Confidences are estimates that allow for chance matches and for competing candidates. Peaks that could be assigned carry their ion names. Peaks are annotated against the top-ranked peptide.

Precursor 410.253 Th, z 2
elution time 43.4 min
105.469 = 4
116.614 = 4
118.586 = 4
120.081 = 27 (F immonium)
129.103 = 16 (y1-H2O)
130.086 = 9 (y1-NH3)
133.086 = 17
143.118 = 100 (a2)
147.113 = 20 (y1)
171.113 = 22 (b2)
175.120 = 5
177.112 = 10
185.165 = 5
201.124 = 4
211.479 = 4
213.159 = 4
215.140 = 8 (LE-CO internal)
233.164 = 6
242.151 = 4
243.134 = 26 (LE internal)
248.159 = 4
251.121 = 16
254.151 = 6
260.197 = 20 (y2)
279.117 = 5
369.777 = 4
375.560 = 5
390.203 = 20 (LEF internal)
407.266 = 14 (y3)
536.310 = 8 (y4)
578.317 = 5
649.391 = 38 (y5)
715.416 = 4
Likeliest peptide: VALEFLK (leaning) / AVLEFLK (doubtful)
More than one sequence is compatible with the scan.

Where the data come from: Cleavage enzyme: trypsin. Fragmentation by HCD; spectra measured on Q Exactive HF.